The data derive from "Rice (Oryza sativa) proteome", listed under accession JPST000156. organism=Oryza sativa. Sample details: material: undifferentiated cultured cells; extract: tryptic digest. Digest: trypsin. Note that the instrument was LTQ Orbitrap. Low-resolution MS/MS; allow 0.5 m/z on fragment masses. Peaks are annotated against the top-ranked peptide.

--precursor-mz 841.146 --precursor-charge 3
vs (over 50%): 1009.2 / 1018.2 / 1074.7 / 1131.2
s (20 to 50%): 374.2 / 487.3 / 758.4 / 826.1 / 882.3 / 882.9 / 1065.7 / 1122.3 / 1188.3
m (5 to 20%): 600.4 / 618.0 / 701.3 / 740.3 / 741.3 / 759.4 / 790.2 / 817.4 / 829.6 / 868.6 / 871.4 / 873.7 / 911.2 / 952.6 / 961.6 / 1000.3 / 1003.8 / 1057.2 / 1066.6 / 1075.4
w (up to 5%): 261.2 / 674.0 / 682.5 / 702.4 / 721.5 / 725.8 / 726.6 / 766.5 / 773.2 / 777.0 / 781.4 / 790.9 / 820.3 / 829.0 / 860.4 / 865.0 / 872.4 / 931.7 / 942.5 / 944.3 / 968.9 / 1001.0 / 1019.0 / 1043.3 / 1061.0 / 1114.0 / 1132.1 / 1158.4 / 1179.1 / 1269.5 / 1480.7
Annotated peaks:
- y2, 261.2
- y3, 374.2
- y4, 487.3
- y5, 600.4
- b11 2+, 618.0
- b12 2+, 682.5
- y6, 701.3
- y6 13C, 702.4
- b6, 721.5
- b13 2+, 725.8
- y7-H2O, 740.3
- y7, 758.4
- y7 13C, 759.4
- b14 2+, 790.2
- b15-NH3 2+ or b15-H2O 2+, 817.4
- b7, 820.3
- b15 2+, 826.1
- y8, 871.4
- b16-H2O 2+ or b8-H2O, 873.7
- b16 2+, 882.3
- b17 2+, 911.2
- y9, 942.5
- b18-H2O 2+, 952.6
- b18 2+, 961.6
- b19-H2O 2+, 1009.2
- b19 2+, 1018.2
- b20-H2O 2+, 1065.7
- b20 2+, 1074.7
- b21-H2O 2+, 1122.3
- b21 2+, 1131.2
- b22 2+, 1188.3
Best hit: QRPLLIVAEDVESEALGTLIINK (confidence 99%)
Modifications: none; Elemental formula: C112H193N29O36; Backbone bonds with an ion: 14 of 22; Order taken from the database: Q1-I6, A8-V11